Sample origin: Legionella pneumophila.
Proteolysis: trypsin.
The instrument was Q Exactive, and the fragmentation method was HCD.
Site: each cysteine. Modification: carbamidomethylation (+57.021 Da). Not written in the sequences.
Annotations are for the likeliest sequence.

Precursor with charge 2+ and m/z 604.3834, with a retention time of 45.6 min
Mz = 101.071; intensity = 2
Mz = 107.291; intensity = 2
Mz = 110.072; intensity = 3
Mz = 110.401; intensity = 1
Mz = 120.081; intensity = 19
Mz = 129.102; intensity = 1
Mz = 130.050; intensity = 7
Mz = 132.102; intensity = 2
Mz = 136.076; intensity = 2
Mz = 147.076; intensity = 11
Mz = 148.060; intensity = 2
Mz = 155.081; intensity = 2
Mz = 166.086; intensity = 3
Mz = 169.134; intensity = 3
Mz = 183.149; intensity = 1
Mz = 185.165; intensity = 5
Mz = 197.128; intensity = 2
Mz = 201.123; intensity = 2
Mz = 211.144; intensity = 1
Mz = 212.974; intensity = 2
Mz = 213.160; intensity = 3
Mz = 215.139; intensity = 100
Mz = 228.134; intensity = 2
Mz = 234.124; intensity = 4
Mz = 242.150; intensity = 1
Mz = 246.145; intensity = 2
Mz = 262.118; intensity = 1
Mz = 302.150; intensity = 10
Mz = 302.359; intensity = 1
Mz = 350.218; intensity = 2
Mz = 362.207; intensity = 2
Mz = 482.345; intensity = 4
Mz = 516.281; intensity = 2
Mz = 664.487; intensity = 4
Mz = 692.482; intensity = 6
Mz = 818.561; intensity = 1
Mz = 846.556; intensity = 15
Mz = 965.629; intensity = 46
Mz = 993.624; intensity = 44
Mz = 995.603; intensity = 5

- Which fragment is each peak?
  215.139 y2 +PV, 362.207 y3 +F, 516.281 y5 +PG, 995.603 y9, 213.160 b2 +IV, 482.345 b4 +IR, 692.482 b6 +PL, 846.556 b8 +PG, 993.624 b9 +F, 197.128 y2-H2O, 185.165 a2, 664.487 a6, 818.561 a8, 965.629 a9, 155.081 internal-PG, 183.149 internal-PL-CO, 211.144 internal-PL, 302.150 internal-PGF, 120.081 immonium F

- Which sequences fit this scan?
  IVIRPLPGFPV (confident)